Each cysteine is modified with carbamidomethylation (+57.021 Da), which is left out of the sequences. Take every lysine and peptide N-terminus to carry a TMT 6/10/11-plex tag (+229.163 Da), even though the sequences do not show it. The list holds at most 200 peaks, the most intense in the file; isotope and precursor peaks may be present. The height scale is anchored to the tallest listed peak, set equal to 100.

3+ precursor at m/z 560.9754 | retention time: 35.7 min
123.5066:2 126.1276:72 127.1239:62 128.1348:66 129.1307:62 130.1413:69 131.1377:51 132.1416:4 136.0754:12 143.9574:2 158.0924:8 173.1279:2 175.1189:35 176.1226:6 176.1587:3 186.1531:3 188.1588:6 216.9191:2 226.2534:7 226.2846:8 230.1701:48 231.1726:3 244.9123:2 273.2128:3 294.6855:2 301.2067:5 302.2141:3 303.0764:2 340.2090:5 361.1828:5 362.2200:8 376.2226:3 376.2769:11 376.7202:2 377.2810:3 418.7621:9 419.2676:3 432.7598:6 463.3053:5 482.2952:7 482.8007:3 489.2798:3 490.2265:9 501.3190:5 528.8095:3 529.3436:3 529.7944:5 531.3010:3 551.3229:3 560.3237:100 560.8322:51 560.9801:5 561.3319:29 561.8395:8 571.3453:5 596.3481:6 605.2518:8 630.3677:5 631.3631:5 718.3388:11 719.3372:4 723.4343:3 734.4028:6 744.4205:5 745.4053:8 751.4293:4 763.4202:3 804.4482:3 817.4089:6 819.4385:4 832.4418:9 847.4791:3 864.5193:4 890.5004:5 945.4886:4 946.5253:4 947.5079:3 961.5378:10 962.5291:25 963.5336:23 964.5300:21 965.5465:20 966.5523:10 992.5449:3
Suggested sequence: RTTYLVLDEADR [secure, 99%]
Formula: C70[13C]4H122N19[15N]O24
Monoisotopic mass: 1679.9045 Da
Precursor error: -0.1 ppm
Cleavages seen: 8 of 11
Organism: Homo sapiens
Observed mass: 1679.904 Da
Annotated peaks: y1 at 175.1189; y3 at 361.1828; y4 at 490.2265; y5 at 605.2518; y6 at 718.3388; y7 at 817.4089; b3(2+) at 294.6855; b4 at 751.4293; b4(2+) at 376.2226; b5 at 864.5193; b5(2+) at 432.7598; b6(2+) at 482.2952; b8(2+) at 596.3481; y1-NH3 at 158.0924; b3-NH3 at 571.3453; b4-NH3 at 734.4028; b5-NH3 at 847.4791; a4 at 723.4343; imm. Y at 136.0754; cleaved tag at 230.1701; reporter ion at 126.1276; reporter ion at 127.1239; reporter ion at 128.1348; reporter ion at 129.1307; reporter ion at 130.1413; reporter ion at 131.1377; reporter ion isotope at 132.1416; y1 isotope at 176.1226; cleaved tag isotope at 231.1726; b6(2+) isotope at 482.8007; y6 isotope at 719.3372

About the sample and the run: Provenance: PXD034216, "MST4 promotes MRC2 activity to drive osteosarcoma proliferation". The sample originates from Homo sapiens. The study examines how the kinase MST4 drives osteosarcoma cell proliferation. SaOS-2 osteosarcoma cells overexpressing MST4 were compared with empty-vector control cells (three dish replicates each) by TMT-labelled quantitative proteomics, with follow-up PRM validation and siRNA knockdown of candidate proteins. Recorded for this sample: strain: SaOS-2; material: osteosarcoma cells; tmt mix: MST4 overexpression and empty vector control, three replicates each. Digest: trypsin. Mass spectrometer Orbitrap Fusion, fragmentation HCD.